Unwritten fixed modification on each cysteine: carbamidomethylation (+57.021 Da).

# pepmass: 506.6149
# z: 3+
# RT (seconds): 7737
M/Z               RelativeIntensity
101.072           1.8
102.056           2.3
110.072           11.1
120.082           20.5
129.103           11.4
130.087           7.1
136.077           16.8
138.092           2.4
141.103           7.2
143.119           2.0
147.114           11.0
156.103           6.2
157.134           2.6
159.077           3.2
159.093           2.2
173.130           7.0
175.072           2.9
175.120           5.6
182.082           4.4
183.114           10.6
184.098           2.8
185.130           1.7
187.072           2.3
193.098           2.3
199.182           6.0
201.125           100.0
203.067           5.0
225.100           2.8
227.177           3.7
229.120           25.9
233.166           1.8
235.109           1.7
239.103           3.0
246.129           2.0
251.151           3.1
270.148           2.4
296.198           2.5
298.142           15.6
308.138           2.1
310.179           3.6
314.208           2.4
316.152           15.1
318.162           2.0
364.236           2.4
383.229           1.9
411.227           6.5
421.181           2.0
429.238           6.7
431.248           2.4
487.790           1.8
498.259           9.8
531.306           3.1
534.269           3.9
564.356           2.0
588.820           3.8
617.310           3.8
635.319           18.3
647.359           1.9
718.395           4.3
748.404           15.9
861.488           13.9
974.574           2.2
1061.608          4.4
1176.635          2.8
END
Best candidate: DLIDSLLIHSTYK
Conf.: very high
Molecular formula: C69H112N16O22; Calculated monoisotopic mass: 1516.8137 Da; Precursor mass error: +6.0 ppm; Explained intensity: 74%; Bonds covered: 11 of 12; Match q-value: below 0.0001; Protein match: Lanosterol 14-alpha demethylase (ERG11, P10613); Measured neutral mass: 1516.823 Da; Order not fixed by the main ion series: D1-L2
Assignments:
m/z 147.114: y1
m/z 310.179: y2
m/z 411.227: y3
m/z 498.259: y4
m/z 635.319: y5
m/z 318.162: y5++
m/z 748.404: y6
m/z 861.488: y7
m/z 431.248: y7++
m/z 974.574: y8
m/z 487.790: y8++
m/z 1061.608: y9
m/z 531.306: y9++
m/z 1176.635: y10
m/z 588.820: y10++
m/z 229.120: b2
m/z 129.103: y1-H2O
m/z 130.087: y1-NH3
m/z 617.310: y5-H2O
m/z 201.125: a2
m/z 314.208: a3
m/z 175.072: int DS-CO
m/z 199.182: int LI-CO
m/z 203.067: int DS
m/z 225.100: int HS
m/z 227.177: int LI
m/z 251.151: int IH
m/z 298.142: int IDS-H2O
m/z 316.152: int IDS
m/z 364.236: int LIH
m/z 429.238: int LIDS
m/z 110.072: imm. H
m/z 136.077: imm. Y

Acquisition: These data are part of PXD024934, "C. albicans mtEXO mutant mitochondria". Origin (species): Candida albicans. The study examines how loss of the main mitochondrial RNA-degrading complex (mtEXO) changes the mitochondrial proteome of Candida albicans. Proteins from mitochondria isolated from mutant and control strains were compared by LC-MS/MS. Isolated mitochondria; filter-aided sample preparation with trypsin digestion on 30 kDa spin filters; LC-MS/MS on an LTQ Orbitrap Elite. Proteins were subjected to digestion with trypsin. Peptides were fragmented with HCD and the spectra were recorded on LTQ Orbitrap Elite.